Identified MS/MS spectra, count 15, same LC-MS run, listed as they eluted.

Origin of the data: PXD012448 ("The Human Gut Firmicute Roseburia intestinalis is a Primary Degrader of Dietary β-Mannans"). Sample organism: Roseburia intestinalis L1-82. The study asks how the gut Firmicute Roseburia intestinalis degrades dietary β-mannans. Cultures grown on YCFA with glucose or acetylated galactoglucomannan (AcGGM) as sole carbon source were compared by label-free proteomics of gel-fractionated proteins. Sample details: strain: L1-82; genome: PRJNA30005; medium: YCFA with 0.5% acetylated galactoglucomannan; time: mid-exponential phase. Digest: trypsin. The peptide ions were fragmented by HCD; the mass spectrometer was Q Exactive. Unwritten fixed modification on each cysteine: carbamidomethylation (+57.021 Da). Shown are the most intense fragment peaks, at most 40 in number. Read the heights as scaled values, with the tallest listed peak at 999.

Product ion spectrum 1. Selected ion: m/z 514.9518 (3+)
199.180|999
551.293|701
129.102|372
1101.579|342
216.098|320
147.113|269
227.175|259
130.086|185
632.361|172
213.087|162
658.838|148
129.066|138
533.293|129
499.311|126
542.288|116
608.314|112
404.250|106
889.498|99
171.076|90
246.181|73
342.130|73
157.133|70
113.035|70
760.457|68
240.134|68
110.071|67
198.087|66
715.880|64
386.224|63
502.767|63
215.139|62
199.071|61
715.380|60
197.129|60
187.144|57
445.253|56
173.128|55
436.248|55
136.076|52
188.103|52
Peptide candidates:
1. LLTNPDEKVEGTVK: 0.99
Matched peaks:
ion	m/z
y1	147.11
y2	246.18
y4	404.25
y5	533.29
y6	632.36
y7	760.46
y8	889.50
y8²⁺	445.25
y9²⁺	502.77
y10	1101.58
y10²⁺	551.29
y11²⁺	608.31
y12²⁺	658.84
y13²⁺	715.38
b2	227.18
y1-H2O	129.10
y1-NH3	130.09
y8-H2O²⁺	436.25
y10-H2O²⁺	542.29
a2	199.18
int(LT-CO)	187.14
int(TN-CO)	188.10
int(LT-H2O)	197.13
int(TN-H2O)	198.09
int(PD)	213.09
int(LT)	215.14
int(TN)	216.10
int(PDE)	342.13
y13²⁺+i	715.88

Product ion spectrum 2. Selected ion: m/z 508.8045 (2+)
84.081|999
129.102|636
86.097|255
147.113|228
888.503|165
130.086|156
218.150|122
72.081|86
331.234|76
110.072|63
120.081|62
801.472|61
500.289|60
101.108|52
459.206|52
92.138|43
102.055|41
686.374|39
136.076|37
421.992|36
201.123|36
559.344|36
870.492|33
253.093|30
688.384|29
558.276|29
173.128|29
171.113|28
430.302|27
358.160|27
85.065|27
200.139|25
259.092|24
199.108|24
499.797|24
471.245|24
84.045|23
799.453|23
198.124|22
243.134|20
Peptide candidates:
1. KSLEEVLAK: 0.99
Matched peaks:
ion	m/z
y1	147.11
y2	218.15
y3	331.23
y4	430.30
y5	559.34
y6	688.38
y7	801.47
y8	888.50
b6	686.37
b7	799.45
b8	870.49
y1-H2O	129.10
y1-NH3	130.09
y2-H2O	200.14
y2-NH3	201.12
b2-H2O	198.12
b2-NH3	199.11
a1	101.11
precursor-H2O²⁺	499.80
precursor-NH3²⁺	500.29
int(LE)	243.13
int(EE)	259.09
int(EEV)	358.16
int(SLEE)	459.21
int(LEEV)	471.25
imm. V	72.08
imm. E-H2O	84.05
imm. K-NH3	84.08
imm. L/I	86.10
imm. E	102.06

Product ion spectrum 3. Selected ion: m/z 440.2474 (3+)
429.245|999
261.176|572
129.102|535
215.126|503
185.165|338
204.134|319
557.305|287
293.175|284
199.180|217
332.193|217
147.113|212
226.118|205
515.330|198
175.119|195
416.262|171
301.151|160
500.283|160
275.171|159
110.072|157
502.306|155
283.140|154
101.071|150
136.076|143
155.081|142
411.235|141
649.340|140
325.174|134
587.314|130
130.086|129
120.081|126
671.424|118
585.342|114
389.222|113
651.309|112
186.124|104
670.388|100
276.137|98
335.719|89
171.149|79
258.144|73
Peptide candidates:
1. M(ox)KIIM(ox)LGAPGAGK: 0.99
Matched peaks:
ion	m/z
y1	147.11
y2	204.13
y3	275.17
y4	332.19
y5	429.25
y5²⁺	215.13
y6	500.28
y7	557.31
y8	670.39
b2	276.14
b3	389.22
b4	502.31
b5	649.34
b5²⁺	325.17
y1-H2O	129.10
y1-NH3	130.09
y2-H2O	186.12
y3-NH3	258.14
b5-CH4SO	585.34
int(PG)	155.08
int(GAP)	226.12
int(GAPG)	283.14

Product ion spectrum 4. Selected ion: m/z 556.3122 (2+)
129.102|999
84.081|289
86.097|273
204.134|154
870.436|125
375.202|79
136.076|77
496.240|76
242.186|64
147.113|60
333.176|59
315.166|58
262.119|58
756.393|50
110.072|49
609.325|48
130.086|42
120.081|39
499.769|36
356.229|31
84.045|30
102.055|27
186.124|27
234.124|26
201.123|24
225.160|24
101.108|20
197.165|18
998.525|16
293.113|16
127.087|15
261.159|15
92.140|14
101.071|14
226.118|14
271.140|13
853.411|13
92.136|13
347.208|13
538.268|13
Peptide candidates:
1. LKNFLYEGK: 0.99
Matched peaks:
ion	m/z
y1	147.11
y2	204.13
y3	333.18
y4	496.24
y5	609.33
y6	756.39
y7	870.44
y8	998.53
y8²⁺	499.77
b2	242.19
b3	356.23
y1-H2O	129.10
y1-NH3	130.09
y2-H2O	186.12
y3-H2O	315.17
y7-NH3	853.41
b2-NH3	225.16
int(NF-CO)	234.12
int(FL)	261.16
int(NF)	262.12
int(YE)	293.11
int(NFL)	375.20
int(NFLY)	538.27
imm. E-H2O	84.05
imm. K-NH3	84.08
imm. L/I	86.10
imm. K	101.11
imm. E	102.06
imm. F	120.08
imm. Y	136.08

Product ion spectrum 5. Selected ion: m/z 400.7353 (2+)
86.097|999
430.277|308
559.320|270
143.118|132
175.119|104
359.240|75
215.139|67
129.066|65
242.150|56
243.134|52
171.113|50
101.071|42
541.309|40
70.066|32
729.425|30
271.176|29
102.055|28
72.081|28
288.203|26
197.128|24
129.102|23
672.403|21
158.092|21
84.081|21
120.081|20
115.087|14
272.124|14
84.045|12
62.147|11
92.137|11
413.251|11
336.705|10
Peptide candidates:
1. AGLEAALR: 0.99
Matched peaks:
ion	m/z
y1	175.12
y2	288.20
y3	359.24
y4	430.28
y5	559.32
y6	672.40
y6²⁺	336.71
y7	729.43
b2	129.07
b3	242.15
y1-NH3	158.09
y2-NH3	271.18
y4-NH3	413.25
y5-H2O	541.31
a2	101.07
int(GL-CO)	143.12
int(GL)	171.11
int(LE-CO)	215.14
int(LE)	243.13
int(EAA)	272.12
imm. E-H2O	84.05
imm. L/I	86.10
imm. E	102.06

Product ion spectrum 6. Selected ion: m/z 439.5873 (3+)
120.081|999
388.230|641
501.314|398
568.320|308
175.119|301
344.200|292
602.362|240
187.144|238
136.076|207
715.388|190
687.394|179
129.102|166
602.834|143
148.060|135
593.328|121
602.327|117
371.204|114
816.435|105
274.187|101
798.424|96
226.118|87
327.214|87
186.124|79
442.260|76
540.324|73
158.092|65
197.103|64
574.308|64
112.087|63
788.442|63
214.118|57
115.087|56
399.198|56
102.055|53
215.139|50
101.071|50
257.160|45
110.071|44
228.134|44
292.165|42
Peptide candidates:
1. LGRPSGFTINVR: 0.99
Matched peaks:
ion	m/z
y1	175.12
y2	274.19
y3	388.23
y4	501.31
y5	602.36
y11²⁺	602.33
b3	327.21
b6	568.32
b7	715.39
b8	816.44
y1-NH3	158.09
y2-NH3	257.16
y3-NH3	371.20
y7-H2O	788.44
y11-H2O²⁺	593.33
b8-H2O	798.42
a6	540.32
a7	687.39
int(NV-CO)	186.12
int(TI-CO)	187.14
int(NV)	214.12
int(TI)	215.14
int(IN)	228.13
imm. R-NH3	112.09
imm. F	120.08

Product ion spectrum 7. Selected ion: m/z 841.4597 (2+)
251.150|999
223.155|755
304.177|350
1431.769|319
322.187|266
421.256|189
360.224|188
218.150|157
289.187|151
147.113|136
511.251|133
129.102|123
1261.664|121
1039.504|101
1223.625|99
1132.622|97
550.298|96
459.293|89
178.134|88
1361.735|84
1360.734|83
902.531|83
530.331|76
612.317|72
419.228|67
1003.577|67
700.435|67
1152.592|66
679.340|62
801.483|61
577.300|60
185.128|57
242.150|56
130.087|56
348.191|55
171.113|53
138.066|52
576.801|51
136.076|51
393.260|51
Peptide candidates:
1. HLAVEETTTGLAVAAAK: 0.99
Matched peaks:
ion	m/z
y1	147.11
y2	218.15
y3	289.19
y4	360.22
y5	459.29
y6	530.33
y8	700.44
y9	801.48
y10	902.53
y11	1003.58
y12	1132.62
y13	1261.66
y14	1360.73
y15	1431.77
b2	251.15
b3	322.19
b4	421.26
b5	550.30
b6	679.34
b10	1039.50
b11	1152.59
b11²⁺	576.80
b12	1223.63
b12²⁺	612.32
y1-H2O	129.10
y1-NH3	130.09
b3-H2O	304.18
b10-H2O²⁺	511.25
a2	223.16
a4	393.26
int(AV)	171.11
int(LA)	185.13
int(GLA)	242.15
b11²⁺+i	577.30
y14+i	1361.74

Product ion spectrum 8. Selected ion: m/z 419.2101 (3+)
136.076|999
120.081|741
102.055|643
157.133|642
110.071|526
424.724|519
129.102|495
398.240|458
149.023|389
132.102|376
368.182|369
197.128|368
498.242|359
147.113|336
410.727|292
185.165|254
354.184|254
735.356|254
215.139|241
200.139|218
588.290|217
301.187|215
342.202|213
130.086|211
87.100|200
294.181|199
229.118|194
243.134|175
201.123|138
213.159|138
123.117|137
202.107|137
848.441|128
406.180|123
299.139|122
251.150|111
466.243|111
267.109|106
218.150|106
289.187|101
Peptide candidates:
1. ALHEHFLM(ox)EL: 0.99
Matched peaks:
ion	m/z
y1	132.10
b5	588.29
b6	735.36
b6²⁺	368.18
b7	848.44
b7²⁺	424.72
b8²⁺	498.24
y2-H2O	243.13
a2	157.13
imm. E	102.06
imm. H	110.07
imm. F	120.08

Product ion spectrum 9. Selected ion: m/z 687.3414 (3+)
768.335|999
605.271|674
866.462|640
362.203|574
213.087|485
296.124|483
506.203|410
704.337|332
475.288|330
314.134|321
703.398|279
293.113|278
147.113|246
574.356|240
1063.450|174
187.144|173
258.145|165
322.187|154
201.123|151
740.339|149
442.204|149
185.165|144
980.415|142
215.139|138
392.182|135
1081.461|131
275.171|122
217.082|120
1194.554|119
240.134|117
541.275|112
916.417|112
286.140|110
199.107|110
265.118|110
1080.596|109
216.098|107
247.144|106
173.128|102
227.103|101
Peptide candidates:
1. M(ox)RSDVYPDTLYEVLSQK: 0.99
Matched peaks:
ion	m/z
y1	147.11
y2	275.17
y3	362.20
y4	475.29
y5	574.36
y6	703.40
y7	866.46
y9	1080.60
b4	506.20
b5	605.27
b6	768.34
b8	980.42
b9	1081.46
b10	1194.55
y2-NH3	258.15
b4-CH4SO	442.20
b5-CH4SO	541.28
b6-CH4SO	704.34
b8-CH4SO	916.42
b9-H2O	1063.45
a6	740.34
int(LS-CO)	173.13
int(TL-CO)	187.14
int(LS)	201.12
int(PD)	213.09
int(TL)	215.14
int(SQ)	216.10
int(DT)	217.08
int(YE-CO)	265.12
int(YE)	293.11
int(PDT-H2O)	296.12
int(PDT)	314.13
int(YEV)	392.18

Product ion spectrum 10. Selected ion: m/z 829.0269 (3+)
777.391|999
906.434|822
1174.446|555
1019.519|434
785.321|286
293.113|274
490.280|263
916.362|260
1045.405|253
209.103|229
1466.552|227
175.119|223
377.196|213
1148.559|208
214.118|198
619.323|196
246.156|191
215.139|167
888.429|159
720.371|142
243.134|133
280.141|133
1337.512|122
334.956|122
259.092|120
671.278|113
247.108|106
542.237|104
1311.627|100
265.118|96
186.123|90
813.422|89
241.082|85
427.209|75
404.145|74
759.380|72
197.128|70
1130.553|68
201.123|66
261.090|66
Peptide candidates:
1. AHAFDENMEEYEIEGTELMAR: 0.99
Matched peaks:
ion	m/z
y1	175.12
y2	246.16
y3	377.20
y4	490.28
y5	619.32
y6	720.37
y7	777.39
y8	906.43
y9	1019.52
y10	1148.56
y11	1311.63
b2	209.10
b3	280.14
b4	427.21
b5	542.24
b6	671.28
b7	785.32
b8	916.36
b9	1045.41
b10	1174.45
b11	1337.51
b12	1466.55
y7-H2O	759.38
y8-H2O	888.43
y10-H2O	1130.55
int(EI-CO)	215.14
int(EE-H2O)	241.08
int(EI)	243.13
int(EE)	259.09
int(ME)	261.09
int(EY-CO)	265.12
int(EY)	293.11

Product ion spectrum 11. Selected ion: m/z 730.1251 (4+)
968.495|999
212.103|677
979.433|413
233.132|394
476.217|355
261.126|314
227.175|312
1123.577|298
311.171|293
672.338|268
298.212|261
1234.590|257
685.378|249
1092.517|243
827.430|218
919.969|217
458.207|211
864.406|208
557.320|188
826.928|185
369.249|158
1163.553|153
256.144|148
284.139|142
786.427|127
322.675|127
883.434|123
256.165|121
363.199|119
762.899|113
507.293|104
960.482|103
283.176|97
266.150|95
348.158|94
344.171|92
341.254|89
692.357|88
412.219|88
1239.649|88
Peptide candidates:
1. M(ox)ISQPVPNVPWQERPENLTGAPVWR: 0.99
Matched peaks:
ion	m/z
y4	557.32
y6	685.38
y7	786.43
y11	1239.65
y13²⁺	762.90
y14²⁺	826.93
y15²⁺	919.97
y16²⁺	968.50
y19²⁺	1123.58
b2	261.13
b3	348.16
b4	476.22
b6	672.34
b8	883.43
y2-NH3	344.17
b4-CH4SO	412.22
b4-H2O	458.21
a2	233.13
int(PN)	212.10
int(PW-CO)	256.14
int(PW)	284.14
int(VPN)	311.17
int(PVPNV)	507.29
y14²⁺+i	827.43
Likely co-fragmented peptide: ILAALDGDITDSTR, charge 2, m/z 730.88; its peaks: b2 227.18, b3 298.21, y3 363.20, b4 369.25, y6 692.36, y8 864.41, y9 979.43, y10 1092.52, y11 1163.55, y12 1234.59

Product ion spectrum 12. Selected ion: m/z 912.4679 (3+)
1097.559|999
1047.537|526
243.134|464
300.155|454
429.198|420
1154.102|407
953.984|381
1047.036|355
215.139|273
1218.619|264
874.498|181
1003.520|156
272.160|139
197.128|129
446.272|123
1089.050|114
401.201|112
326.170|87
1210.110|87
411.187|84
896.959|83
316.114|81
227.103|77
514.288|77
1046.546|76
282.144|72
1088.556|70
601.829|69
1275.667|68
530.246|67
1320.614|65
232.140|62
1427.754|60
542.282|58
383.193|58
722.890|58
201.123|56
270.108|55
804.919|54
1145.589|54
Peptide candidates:
1. GEIEITSVNNAYLERGDLSVETLGR: 0.99
Matched peaks:
ion	m/z
y2	232.14
y4	446.27
y8	874.50
y10	1046.55
y11²⁺	601.83
y13²⁺	722.89
y16²⁺	896.96
y17²⁺	953.98
y18²⁺	1003.52
y19²⁺	1047.04
y20²⁺	1097.56
y21²⁺	1154.10
y22²⁺	1218.62
b3	300.16
b4	429.20
b5	542.28
y13-NH3	1427.75
y20-H2O²⁺	1088.56
y20-NH3²⁺	1089.05
y21-NH3²⁺	1145.59
y22-NH3²⁺	1210.11
b3-H2O	282.14
b4-H2O	411.19
a3	272.16
a4	401.20
a5	514.29
int(IT-H2O)	197.13
int(LS)	201.12
int(IT)	215.14
int(EI)	243.13
y19²⁺+i	1047.54

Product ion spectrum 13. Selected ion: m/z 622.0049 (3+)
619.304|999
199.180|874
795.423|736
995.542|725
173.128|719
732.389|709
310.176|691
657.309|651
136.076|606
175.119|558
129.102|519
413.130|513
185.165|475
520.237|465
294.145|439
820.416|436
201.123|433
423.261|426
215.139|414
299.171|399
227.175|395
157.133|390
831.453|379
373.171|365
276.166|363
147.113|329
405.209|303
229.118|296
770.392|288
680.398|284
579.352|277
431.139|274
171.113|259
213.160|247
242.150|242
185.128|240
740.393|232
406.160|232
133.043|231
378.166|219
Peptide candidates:
1. IIEEGDIVSLDTGVIYK: 0.99
Matched peaks:
ion	m/z
y1	147.11
y2	310.18
y3	423.26
y5	579.35
y6	680.40
y7	795.42
y9	995.54
b2	227.18
b6	657.31
b7	770.39
y1-H2O	129.10
a2	199.18
int(DTGV)	373.17
int(EEGD)	431.14
imm. Y	136.08

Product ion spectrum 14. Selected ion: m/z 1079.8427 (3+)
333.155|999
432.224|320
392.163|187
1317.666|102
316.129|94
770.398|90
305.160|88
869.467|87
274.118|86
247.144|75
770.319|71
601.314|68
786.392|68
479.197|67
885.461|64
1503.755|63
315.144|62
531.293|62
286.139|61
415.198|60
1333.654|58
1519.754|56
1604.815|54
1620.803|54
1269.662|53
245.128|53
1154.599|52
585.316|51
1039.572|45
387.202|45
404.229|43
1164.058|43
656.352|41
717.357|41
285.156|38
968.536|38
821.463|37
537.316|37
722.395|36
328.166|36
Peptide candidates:
1. NAFVVADM(ox)PFM(ox)SYQTSVYDAVVNAGHLMK: 0.99
Matched peaks:
ion	m/z
y5	585.32
y6	656.35
y7	770.40
y8	869.47
y9	968.54
y10	1039.57
y11	1154.60
y12	1317.67
y14	1503.76
y15	1604.82
b3	333.16
b4	432.22
b5	531.29
b7	717.36
b3-H2O	315.14
b3-NH3	316.13
b4-NH3	415.20
a3	305.16
a4	404.23
int(PF)	245.13
int(FV)	247.14
int(VNA)	285.16
int(VAD)	286.14
int(M(ox)PF)	392.16
int(PFM(ox)S)	479.20
int(PFM(ox)SYQ)	770.32

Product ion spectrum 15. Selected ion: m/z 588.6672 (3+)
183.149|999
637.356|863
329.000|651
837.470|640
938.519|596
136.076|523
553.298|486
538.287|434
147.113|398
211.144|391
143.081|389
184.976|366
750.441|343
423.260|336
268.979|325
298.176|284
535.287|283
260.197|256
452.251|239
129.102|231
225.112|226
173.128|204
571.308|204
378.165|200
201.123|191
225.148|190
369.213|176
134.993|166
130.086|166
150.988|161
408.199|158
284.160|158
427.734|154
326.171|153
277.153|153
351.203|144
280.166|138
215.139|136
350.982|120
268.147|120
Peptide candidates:
1. AAPISATTLTSLVDYIK: 0.99
Matched peaks:
ion	m/z
y1	147.11
y2	260.20
y3	423.26
y4	538.29
y5	637.36
y6	750.44
y7	837.47
y8	938.52
b2	143.08
y1-H2O	129.10
y1-NH3	130.09
int(IS-CO)	173.13
int(PI-CO)	183.15
int(IS)	201.12
int(PI)	211.14
int(TL)	215.14
int(YI)	277.15
int(PIS-H2O)	280.17
int(PIS)	298.18
int(APIS)	369.21
int(VDY)	378.17
int(PISATT)	571.31
imm. Y	136.08